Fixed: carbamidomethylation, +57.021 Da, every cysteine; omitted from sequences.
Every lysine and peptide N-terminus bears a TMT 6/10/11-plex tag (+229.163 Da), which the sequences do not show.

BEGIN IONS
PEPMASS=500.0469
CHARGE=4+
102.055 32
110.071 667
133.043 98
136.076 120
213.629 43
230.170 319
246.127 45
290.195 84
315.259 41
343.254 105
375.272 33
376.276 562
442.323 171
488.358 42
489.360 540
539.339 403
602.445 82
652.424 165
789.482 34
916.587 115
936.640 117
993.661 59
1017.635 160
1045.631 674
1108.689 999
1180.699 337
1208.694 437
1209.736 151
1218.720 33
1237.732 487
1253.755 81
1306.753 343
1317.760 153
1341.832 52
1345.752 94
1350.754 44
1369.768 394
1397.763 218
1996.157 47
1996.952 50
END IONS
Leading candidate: ISKEEYHLYK, 0.99
PTMs: only the fixed ones | Chemical formula: C85[13C]12H152N17[15N]3O24 | Monoisotopic mass: 1996.1602 Da | Matched intensity: 51% | Bond coverage: 7 of 9 | Species: Homo sapiens
Annotation: 102.055 -> immonium E, 110.071 -> immonium H, 136.076 -> immonium Y, 230.170 -> intact tag, 315.259 -> a1, 343.254 -> b1, 376.276 -> y1, 539.339 -> y2, 652.424 -> y3, 789.482 -> y4, 916.587 -> b4, 1017.635 -> a5, 1045.631 -> b5, 1180.699 -> a6, 1208.694 -> b6, 1317.760 -> a7, 1345.752 -> b7

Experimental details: In terms of species, the sample is from Homo sapiens. The sample: material: esophageal biopsy; multiplexed: Barrett's esophagus, paired adjacent normal and non-Barrett's control biopsies. The proteins underwent trypsin digestion. Recorded on Q Exactive HF-X. The software merged each recognised isotope cluster into one peak at charge 1.